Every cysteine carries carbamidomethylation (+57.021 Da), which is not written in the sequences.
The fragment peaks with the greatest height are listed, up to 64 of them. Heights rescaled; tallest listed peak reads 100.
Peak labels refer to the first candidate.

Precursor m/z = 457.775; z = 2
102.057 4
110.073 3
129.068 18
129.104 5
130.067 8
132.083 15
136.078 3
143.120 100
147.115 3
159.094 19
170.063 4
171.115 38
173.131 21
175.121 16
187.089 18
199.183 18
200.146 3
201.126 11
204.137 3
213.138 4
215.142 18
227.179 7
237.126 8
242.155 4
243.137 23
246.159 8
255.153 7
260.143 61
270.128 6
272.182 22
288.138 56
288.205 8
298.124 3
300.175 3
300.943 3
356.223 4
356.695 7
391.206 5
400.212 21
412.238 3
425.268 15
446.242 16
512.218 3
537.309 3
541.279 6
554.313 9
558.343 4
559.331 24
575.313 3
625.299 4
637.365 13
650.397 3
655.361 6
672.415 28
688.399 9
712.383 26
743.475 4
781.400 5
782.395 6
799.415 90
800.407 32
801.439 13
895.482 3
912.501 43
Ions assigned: 175.121 y1 +R | 246.159 y2 +A | 446.242 y4 +AE | 559.331 y5 +I | 672.415 y6 +I | 243.137 b2 +LE | 356.223 b3 +I | 215.142 a2 | 102.057 E immonium
Peptide call: LEIIAEAR (prob. 99%)
PTMs: none; Explained intensity: 15%; Backbone bonds with an ion: 5 of 7; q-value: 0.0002; Neutral mass: 913.535 Da; Order taken from the database: L1-E2, A5-E6
Likely also present: AVTWISGTEHIR (3+), giving 171.115 b2 | 288.205 y2 | 425.268 y3 | 554.313 y4 | 655.361 y5 | 712.383 y6 | 799.415 y7 | 912.501 y8

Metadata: Experimental condition: material: bacterial cells; medium: meat simulation medium; time: exponential growth phase. The proteins had been digested by trypsin. Measured on Q Exactive HF-X (HCD).